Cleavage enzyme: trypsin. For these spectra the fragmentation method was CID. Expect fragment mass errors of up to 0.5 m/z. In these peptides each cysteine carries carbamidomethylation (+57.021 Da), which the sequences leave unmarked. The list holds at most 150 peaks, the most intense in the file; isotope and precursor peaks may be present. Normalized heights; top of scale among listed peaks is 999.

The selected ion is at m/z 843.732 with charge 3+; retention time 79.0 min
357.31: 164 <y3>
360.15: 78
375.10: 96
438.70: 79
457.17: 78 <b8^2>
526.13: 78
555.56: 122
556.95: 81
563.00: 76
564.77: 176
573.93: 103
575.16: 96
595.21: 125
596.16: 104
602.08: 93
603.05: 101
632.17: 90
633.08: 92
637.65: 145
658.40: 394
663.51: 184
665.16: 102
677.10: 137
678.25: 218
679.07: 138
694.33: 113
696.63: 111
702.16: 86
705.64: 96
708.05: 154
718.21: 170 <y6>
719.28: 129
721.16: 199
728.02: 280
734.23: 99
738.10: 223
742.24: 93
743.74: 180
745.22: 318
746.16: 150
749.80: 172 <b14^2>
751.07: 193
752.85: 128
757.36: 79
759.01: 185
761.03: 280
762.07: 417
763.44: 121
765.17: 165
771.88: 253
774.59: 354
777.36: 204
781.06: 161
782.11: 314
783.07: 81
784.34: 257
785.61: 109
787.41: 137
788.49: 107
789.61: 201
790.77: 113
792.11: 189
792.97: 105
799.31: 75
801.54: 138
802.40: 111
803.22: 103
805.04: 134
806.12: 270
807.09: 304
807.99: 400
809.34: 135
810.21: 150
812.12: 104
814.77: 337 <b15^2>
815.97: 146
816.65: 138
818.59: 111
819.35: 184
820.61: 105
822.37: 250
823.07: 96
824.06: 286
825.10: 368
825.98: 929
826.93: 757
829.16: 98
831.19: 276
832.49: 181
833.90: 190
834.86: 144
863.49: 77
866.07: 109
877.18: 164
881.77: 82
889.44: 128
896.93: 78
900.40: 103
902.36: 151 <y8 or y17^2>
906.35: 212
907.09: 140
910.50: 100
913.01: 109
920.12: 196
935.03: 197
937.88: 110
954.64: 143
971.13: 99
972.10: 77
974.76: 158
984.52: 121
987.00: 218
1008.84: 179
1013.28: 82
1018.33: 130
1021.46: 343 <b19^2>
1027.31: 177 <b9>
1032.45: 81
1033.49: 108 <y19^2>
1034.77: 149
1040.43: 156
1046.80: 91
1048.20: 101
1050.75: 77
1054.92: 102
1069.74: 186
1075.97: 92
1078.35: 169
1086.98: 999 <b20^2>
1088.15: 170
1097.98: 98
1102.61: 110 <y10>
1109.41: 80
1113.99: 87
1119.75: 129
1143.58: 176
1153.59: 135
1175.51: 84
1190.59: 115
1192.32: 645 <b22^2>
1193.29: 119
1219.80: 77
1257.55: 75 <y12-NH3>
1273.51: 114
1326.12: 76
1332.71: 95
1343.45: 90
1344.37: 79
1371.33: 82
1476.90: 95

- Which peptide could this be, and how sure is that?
  HLNVFDEGDVETAAEALDDMPIK
Certainty: high
Other candidates: n/a